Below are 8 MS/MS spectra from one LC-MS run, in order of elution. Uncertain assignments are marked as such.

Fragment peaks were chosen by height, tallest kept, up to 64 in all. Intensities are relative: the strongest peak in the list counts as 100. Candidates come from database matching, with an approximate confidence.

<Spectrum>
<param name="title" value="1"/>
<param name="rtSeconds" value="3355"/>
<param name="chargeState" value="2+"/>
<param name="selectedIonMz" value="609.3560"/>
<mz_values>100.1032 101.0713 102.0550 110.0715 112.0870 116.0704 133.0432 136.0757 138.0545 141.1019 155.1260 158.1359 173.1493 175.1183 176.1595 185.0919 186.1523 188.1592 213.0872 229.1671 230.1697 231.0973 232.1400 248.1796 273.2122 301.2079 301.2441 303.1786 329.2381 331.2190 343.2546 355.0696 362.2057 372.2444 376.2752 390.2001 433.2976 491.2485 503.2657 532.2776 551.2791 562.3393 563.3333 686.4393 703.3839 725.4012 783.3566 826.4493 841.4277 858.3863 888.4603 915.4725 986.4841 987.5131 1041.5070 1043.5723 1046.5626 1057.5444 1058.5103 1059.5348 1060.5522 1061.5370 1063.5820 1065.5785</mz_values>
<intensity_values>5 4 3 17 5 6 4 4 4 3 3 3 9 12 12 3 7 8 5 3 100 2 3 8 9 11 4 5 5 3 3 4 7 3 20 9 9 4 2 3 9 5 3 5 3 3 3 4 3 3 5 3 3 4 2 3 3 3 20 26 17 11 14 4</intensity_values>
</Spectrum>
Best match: (+229.16)-AAC(+57.02)PNVK(+229.16)
ID confidence: weak
Runners-up: none in contention
Marked peaks:
imm. C(cam): 133.0432
tag ion: 230.1697
a1: 273.2122
b1: 301.2079
b2: 372.2444
y1: 376.2752
b3: 532.2776
y4: 686.4393

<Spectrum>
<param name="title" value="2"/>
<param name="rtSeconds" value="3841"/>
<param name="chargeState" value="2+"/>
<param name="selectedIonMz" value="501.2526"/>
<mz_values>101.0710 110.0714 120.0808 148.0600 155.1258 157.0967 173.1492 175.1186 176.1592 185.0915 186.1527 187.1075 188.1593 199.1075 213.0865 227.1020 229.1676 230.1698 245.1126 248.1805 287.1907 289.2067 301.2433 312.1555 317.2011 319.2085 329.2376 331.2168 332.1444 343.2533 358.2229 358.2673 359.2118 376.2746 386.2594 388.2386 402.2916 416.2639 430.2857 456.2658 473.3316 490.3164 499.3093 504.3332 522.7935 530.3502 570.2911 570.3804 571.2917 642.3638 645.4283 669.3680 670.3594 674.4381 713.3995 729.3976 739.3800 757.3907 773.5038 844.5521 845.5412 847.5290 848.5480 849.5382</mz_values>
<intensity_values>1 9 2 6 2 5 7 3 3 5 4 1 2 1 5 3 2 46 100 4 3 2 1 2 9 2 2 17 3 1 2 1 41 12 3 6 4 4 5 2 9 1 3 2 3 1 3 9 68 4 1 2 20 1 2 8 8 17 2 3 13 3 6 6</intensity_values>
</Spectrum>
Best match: (+229.16)-EPDVSPE
ID confidence: very strong
Runners-up: none in contention
Formula: C40[13C]4H69N8[15N]O17
Intensity explained: 68%
Cleavages seen: 6 of 6
Termini: one end was not made by the enzyme
Marked peaks:
y1: 148.0600
internal-SP-CO: 157.0967
internal-SP: 185.0915
internal-VS: 187.1075
internal-PD: 213.0865
y2-H2O: 227.1020
tag ion: 230.1698
y2: 245.1126
internal-PDV: 312.1555
a1: 331.2168
y3: 332.1444
b1: 359.2118
b2: 456.2658
b3: 571.2917
a4: 642.3638
b4: 670.3594
a5: 729.3976
b5-H2O: 739.3800
b5: 757.3907

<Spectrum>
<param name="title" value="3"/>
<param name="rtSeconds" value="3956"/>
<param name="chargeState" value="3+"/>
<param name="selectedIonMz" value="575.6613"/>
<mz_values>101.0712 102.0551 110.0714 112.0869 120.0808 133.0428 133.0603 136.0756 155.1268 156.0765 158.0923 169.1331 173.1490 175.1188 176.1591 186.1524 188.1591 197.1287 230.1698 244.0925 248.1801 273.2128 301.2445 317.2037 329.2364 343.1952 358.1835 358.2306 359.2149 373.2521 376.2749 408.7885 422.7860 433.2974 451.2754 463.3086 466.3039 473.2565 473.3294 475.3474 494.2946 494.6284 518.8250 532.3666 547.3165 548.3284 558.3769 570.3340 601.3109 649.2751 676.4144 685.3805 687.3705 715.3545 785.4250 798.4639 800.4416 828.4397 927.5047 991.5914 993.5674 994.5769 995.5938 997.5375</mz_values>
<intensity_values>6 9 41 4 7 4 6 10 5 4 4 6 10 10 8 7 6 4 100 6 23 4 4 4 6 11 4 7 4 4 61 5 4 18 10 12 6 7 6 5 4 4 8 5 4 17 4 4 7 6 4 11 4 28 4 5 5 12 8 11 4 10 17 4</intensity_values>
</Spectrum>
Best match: (+229.16)-QDQNIVLHDGK(+229.16)
ID confidence: very strong
Runners-up: none in contention
Formula: C69[13C]8H127N19[15N]2O23
Intensity explained: 53%
Cleavages seen: 10 of 10
Termini: one end was not made by the enzyme
Marked peaks:
imm. Q: 101.0712
imm. H: 110.0714
tag ion: 230.1698
y4^2: 343.1952
b1: 358.2306
y1: 376.2749
y2: 433.2974
b2: 473.2565
y3: 548.3284
b3: 601.3109
y4: 685.3805
b4: 715.3545
y5: 798.4639
a5: 800.4416
b5: 828.4397
b6: 927.5047

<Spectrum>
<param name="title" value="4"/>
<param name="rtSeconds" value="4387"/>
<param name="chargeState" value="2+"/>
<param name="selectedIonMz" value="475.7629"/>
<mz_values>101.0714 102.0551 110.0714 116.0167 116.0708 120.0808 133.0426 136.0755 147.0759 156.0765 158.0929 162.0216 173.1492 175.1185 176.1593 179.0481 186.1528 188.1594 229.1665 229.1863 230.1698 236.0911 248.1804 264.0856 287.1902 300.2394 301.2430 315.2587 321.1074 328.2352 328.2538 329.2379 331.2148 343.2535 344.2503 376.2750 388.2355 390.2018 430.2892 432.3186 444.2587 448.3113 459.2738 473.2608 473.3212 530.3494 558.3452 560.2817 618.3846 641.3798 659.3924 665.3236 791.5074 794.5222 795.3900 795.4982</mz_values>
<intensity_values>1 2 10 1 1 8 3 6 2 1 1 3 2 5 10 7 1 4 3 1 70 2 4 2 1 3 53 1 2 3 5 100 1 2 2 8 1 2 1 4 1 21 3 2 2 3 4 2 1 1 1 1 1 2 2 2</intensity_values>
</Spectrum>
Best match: (+229.16)-GTAVTLC(+57.02)
ID confidence: moderate
Runners-up: none in contention
Marked peaks:
imm. C(cam): 133.0426
y1: 179.0481
tag ion: 230.1698
b1: 287.1902
b2: 388.2355
b3: 459.2738
a4: 530.3494
b4: 558.3452
b5-H2O: 641.3798
b5: 659.3924

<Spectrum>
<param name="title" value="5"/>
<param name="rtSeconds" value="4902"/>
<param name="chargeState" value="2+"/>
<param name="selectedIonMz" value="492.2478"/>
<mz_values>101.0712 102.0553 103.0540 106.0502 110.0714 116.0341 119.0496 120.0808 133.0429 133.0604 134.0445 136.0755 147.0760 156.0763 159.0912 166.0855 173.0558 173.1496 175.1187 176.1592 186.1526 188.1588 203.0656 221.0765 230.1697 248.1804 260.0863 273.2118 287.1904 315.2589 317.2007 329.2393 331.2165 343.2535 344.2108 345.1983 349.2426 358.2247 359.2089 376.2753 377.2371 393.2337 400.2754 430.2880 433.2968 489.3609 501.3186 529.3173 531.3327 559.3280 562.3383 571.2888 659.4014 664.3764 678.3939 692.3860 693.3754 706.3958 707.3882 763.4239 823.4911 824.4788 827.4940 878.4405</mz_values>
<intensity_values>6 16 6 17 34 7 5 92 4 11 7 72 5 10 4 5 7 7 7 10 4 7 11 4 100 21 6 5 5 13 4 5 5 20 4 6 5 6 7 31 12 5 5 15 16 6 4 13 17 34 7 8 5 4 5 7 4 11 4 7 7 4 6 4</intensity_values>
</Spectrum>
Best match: (+229.16)-ISEFGDS
ID confidence: very strong
Runners-up: none in contention
Formula: C40[13C]4H67N8[15N]O16
Intensity explained: 45%
Cleavages seen: 6 of 6
Termini: one end was not made by the enzyme
Marked peaks:
imm. E: 102.0553
y1: 106.0502
imm. F: 120.0808
y2-H2O: 203.0656
y2: 221.0765
tag ion: 230.1697
y3-H2O: 260.0863
a1: 315.2589
b1: 343.2535
b2: 430.2880
a3: 531.3327
b3: 559.3280
b4: 706.3958
b5: 763.4239
b6: 878.4405

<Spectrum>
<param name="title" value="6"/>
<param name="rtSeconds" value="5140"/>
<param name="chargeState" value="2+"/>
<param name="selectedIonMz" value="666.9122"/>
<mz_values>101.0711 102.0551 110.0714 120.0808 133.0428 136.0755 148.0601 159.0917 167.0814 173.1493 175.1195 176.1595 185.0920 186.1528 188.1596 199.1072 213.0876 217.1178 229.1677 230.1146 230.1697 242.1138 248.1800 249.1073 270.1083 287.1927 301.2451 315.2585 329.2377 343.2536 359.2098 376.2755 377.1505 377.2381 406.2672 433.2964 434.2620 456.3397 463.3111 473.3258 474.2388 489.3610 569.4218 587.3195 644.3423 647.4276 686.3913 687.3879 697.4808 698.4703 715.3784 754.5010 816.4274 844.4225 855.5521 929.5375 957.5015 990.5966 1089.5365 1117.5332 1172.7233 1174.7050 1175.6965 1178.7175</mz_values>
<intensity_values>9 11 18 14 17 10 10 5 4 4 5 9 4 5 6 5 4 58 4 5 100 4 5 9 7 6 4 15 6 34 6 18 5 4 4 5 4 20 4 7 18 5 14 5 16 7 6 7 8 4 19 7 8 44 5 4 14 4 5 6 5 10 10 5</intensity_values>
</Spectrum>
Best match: (+229.16)-LVEN(+0.98)ALSK(+229.16)
ID confidence: weak
Runners-up: none in contention
Marked peaks:
imm. E: 102.0551
tag ion: 230.1697
a1: 315.2585
b1: 343.2536
y1: 376.2755
y2: 463.3111
y4: 647.4276
b4: 686.3913

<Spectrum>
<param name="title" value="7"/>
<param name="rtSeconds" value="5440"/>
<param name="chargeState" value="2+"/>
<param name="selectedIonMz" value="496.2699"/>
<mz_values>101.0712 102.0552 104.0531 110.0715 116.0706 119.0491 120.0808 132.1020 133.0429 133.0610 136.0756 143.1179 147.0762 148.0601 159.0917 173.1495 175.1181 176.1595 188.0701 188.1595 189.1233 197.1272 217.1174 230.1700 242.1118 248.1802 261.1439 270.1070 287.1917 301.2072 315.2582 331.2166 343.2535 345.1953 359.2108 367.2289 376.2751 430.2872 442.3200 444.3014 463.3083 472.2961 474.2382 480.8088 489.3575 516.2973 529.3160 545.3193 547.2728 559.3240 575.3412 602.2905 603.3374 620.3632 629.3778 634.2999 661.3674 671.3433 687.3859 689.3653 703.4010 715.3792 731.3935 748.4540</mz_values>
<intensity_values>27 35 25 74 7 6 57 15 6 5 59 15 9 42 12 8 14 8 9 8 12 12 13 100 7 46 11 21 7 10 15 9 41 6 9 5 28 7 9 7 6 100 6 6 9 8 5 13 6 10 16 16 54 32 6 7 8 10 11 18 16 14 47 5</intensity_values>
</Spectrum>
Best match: (+229.16)-EDAGGRR via the M+2 peak
ID confidence: weak
Runners-up: none in contention
Marked peaks:
imm. E: 102.0552
y1: 175.1181
tag ion: 230.1700
y2: 331.2166
b1: 359.2108
b2: 474.2382
y5: 516.2973
b4: 602.2905

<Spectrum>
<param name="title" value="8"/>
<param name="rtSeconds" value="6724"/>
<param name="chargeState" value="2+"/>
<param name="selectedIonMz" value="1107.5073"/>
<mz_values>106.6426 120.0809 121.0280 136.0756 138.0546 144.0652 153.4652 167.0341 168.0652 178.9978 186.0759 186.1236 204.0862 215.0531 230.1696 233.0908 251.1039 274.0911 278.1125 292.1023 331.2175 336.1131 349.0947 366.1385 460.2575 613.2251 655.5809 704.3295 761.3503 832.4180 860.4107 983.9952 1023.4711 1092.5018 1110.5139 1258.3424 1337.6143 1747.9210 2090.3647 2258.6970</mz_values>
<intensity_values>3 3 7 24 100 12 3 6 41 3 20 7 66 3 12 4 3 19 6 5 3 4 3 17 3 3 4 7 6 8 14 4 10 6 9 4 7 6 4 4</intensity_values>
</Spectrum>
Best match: (+229.16)-TEEDGVYSLNYDGYNVF
ID confidence: strong
Runners-up: none in contention
Formula: C97[13C]4H141N20[15N]O35
Intensity explained: 20%
Cleavages seen: 6 of 16
Termini: one end was not made by the enzyme
Marked peaks:
imm. F: 120.0809
imm. Y: 136.0756
tag ion: 230.1696
b1: 331.2175
b2: 460.2575
b4: 704.3295
b5: 761.3503
a6: 832.4180
b6: 860.4107
b8-H2O: 1092.5018
b8: 1110.5139

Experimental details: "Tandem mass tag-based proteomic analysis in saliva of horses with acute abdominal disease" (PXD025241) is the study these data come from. Sample origin: Equus caballus. The study asks how the salivary proteome of horses changes with acute abdominal disease, to find possible biomarkers. Saliva from diseased horses and healthy horses was labelled with TMT 6-plex and run in multiplexed sets, each containing a pooled internal standard. The sample: material: saliva; mixed conditions: acute abdominal disease and healthy horses with pooled internal standard. Digestion enzyme: trypsin. Instrument used: Q Exactive Plus.